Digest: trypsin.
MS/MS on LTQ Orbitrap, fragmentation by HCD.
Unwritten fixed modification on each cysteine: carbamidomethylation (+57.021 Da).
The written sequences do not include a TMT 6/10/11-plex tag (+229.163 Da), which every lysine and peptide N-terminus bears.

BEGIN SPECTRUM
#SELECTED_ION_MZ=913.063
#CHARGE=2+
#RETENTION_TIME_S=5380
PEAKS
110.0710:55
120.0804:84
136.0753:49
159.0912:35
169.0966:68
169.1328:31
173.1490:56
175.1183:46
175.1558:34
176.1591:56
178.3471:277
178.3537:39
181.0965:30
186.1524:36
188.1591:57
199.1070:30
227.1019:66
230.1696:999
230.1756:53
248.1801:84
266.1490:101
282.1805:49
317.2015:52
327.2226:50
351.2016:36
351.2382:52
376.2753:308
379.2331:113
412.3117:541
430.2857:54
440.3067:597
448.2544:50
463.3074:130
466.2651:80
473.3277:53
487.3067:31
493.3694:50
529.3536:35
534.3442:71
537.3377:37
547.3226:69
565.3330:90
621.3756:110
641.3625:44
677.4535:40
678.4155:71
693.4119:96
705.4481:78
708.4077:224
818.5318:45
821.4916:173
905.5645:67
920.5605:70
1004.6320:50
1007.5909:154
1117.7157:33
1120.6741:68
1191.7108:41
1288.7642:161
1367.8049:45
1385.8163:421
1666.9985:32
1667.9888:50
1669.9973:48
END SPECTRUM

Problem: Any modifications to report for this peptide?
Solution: Nope.

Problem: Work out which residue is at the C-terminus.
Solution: It is lysine (K).

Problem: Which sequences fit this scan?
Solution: PLPPALSVISSASK
P(correct): 99%

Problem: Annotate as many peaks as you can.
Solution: 230.17 -> intact tag, 440.31 -> b2, 412.31 -> a2, 1385.82 -> y12, 376.28 -> y1, 708.41 -> y5, 821.49 -> y6, 1288.76 -> y11, 1007.59 -> y8, 463.31 -> y2, 379.23 -> int(LPPA), 621.38 -> y4, 266.15 -> int(PPA), 693.41 -> y12(2+), 565.33 -> int(PPALSV), 466.27 -> int(PPALS), 705.45 -> b5, 534.34 -> y3, 920.56 -> y7, 1120.67 -> y9, 169.10 -> int(PA), 905.56 -> b7, 1004.63 -> b8, 327.22 -> b1, 282.18 -> int(PAL), 818.53 -> b6, 1367.80 -> y12-H2O, 1191.71 -> y10, 677.45 -> a5, 1117.72 -> b9

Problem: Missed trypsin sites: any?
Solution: It has none.

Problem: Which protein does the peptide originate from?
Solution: HEAT repeat-containing protein 5A (HEATR5A, Q86XA9, Homo sapiens), residues 771 to 784 (not unique: other genes encoding it, 1).

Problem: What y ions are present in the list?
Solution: y1, y2, y3, y4, y5, y6, y7, y8, y9, y10, y11 and y12.

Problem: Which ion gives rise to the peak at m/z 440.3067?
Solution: That peak, m/z 440.3067, is b2: the first 2 residues (PL), charge 1+.